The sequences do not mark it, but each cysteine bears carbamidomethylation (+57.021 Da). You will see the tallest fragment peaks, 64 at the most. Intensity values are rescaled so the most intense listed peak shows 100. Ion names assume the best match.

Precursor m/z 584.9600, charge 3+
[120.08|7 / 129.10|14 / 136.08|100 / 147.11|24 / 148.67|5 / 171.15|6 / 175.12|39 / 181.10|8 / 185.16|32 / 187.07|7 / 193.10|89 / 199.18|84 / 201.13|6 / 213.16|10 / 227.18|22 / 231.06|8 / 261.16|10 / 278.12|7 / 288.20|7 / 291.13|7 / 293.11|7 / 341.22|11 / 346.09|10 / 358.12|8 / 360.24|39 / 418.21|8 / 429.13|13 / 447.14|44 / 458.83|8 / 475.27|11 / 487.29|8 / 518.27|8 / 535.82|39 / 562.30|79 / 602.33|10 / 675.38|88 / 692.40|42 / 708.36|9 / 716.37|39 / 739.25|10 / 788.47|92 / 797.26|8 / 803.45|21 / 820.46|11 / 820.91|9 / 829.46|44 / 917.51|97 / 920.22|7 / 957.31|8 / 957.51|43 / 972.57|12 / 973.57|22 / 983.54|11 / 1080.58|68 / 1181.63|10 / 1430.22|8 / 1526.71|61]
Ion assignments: 136.08 = imm Y, 175.12 = y1+, 199.18 = a2+, 201.13 = int(IS), 227.18 = b2+, 231.06 = int(DD), 293.11 = int(YE), 346.09 = int(DDD), 360.24 = y3+, 447.14 = int(DDDT), 475.27 = y4+, 562.30 = y5+, 675.38 = y6+, 788.47 = y7+, 917.51 = y8+, 1080.58 = y9+, 1181.63 = y10+, 1526.71 = y13+
Rank 1: IIDDDTYEIISN[Deamidated]GKR (confidence 0.99)
Modified residues: deamidation on N12; Molecular formula: C75H121N19O29; Monoisotopic mass: 1751.8578 Da; Precursor mass error: +0.2 ppm; Source protein: Flavin-containing monooxygenase (LOC113494838, A0A7E5VLR0); Location: 413-427; Stretches of unproven order: G13-K14

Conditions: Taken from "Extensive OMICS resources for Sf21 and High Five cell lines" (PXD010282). Species listed for the study: Spodoptera frugiperda and Trichoplusia ni. Experimental condition: strain: High Five; material: cells; extract: tryptic peptides, high pH reversed-phase prefractionated; method: MaxQuant Andromeda peak list, HCD FTMS. The protease here was trypsin. Processing: isotope clusters collapsed and converted to charge 1; other peaks left as measured.